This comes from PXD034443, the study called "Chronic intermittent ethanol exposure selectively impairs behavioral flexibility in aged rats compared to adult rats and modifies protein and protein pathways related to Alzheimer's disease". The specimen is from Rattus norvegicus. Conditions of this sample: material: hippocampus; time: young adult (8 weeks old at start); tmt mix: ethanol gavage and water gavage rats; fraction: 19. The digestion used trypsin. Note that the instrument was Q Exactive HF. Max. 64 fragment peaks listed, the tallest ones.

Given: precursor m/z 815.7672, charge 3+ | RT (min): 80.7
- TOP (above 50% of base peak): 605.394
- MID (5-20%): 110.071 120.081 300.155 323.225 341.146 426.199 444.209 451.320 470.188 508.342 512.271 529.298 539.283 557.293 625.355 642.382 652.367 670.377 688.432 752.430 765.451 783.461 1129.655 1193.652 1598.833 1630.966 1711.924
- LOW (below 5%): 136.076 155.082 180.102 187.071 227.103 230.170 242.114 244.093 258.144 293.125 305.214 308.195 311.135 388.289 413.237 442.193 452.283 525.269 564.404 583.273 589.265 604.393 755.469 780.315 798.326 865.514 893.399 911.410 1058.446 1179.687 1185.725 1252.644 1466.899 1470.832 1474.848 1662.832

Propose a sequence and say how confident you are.
1. SGLGELILPENEPGSSIM(+15.99)PGK(+304.21) (0.99)

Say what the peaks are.
int(PG) 155.082; int(GE) 187.071; int(PE) 227.103; int(PGS) 242.114; int(EN) 244.093; b3+ 258.144; int(LGE) 300.155; tag ion 305.214; int(PEN) 341.146; int(LGEL) 413.237; b5-H2O+ 426.199; b5+ 444.209; y1+ 451.320; int(PENE) 470.188; y2+ 508.342; a6+ 529.298; b6-H2O+ 539.283; b6+ 557.293; int(PGSSIM(+15.99)) 589.265; y3+ 605.394; a7+ 642.382; b7-H2O+ 652.367; b7+ 670.377; y4-CH4SO+ 688.432; y4+ 752.430; a8+ 755.469; b8-H2O+ 765.451; b8+ 783.461; y5+ 865.514; y9-CH4SO+ 1129.655; y9+ 1193.652; b12+ 1252.644; y13-CH4SO+ 1598.833; y13+ 1662.832; y14-CH4SO+ 1711.924

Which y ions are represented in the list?
y1, y2, y3, y4, y5, y9 and y13.

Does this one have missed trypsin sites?
The peptide contains none.